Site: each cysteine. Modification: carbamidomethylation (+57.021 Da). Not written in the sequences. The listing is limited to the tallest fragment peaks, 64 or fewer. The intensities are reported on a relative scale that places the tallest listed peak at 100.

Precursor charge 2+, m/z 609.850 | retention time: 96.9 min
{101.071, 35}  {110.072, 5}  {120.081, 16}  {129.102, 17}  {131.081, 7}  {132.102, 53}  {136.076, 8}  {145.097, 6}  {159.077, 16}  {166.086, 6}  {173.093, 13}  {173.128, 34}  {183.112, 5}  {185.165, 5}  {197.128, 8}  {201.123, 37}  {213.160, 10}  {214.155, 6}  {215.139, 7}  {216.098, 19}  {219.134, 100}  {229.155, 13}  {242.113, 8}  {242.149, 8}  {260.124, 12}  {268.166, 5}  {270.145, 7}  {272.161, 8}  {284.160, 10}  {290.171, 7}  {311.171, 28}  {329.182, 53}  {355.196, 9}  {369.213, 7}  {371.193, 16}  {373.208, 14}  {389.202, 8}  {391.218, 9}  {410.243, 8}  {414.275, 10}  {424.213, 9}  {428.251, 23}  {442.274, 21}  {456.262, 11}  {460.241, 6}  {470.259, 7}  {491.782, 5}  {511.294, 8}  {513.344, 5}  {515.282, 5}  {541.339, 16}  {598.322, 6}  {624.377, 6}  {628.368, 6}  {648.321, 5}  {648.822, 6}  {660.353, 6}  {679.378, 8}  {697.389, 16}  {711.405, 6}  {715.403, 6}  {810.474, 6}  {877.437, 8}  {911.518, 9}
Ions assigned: 132.102 (y1), 219.134 (y2), 290.171 (y3), 391.218 (y4), 201.123 (b2), 329.182 (b3), 541.339 (b5), 628.368 (b6), 715.403 (b7), 272.161 (y3-H2O), 373.208 (y4-H2O), 660.353 (y7-H2O), 183.112 (b2-H2O), 311.171 (b3-H2O), 697.389 (b7-H2O), 810.474 (b8-H2O), 911.518 (b9-H2O), 173.128 (a2), 513.344 (a5), 131.081 (internal-AS-CO), 145.097 (internal-TA-CO), 159.077 (internal-AS), 173.093 (internal-TA), 185.165 (internal-IV-CO), 197.128 (internal-IT-H2O), 213.160 (internal-IV), 214.155 (internal-QI-CO), 215.139 (internal-IT), 216.098 (internal-SQ), 242.113 (internal-TAS-H2O), 242.149 (internal-QI), 260.124 (internal-TAS), 389.202 (internal-SSIT), 428.251 (internal-SQIV), 101.071 (immonium Q)
Leading candidate: ISQIVSSITASL
Confidence in the match: 99%
Next best: none
Modified residues: none
Matched intensity: 71%
Stretches of unproven order: I1-S2, I4-V5

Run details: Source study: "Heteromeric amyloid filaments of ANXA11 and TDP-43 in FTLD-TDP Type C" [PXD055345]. The sample analysed here came from Homo sapiens. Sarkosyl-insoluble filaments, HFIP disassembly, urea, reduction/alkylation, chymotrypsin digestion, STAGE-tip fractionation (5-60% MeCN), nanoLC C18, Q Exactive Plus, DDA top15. The sample: material: prefrontal cortex, sarkosyl-insoluble filament extract; clinical group: FTLD-TDP type C; extract: sarkosyl-insoluble, chymotrypsin digest; fraction: 3. Peptides were generated by digestion with chymotrypsin. For these measurements the instrument was Q Exactive Plus and fragmentation was done by HCD.